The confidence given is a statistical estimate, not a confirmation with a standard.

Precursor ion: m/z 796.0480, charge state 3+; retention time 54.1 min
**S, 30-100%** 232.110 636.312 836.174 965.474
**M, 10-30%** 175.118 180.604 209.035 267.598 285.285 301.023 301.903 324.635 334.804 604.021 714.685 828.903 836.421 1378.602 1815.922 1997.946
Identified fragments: 175.118 -> y1 | 232.110 -> a2 | 636.312 -> y6 | 828.903 -> y15^2 | 836.421 -> y8 | 965.474 -> y9
Peptide candidates: {"C(+57.02)VSGTKPITTM(+15.99)TQESIAAMTSR": "low, 60%", "something unlisted": "low, 40%"}

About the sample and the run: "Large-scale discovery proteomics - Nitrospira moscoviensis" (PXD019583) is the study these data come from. Sample organism: Nitrospira moscoviensis. Sample conditions: run type: fraction series; strain: M-1; genome: NZ_CP011801.1; material: cells; medium: NOB mineral salts medium with nitrite; setting: membrane bioreactor, steady state; extract: soluble protein fraction, high pH reversed-phase fractionated; fraction: high pH fraction 6. The peptides come from proteins digested with trypsin. What were the spectra measured on? Q Exactive.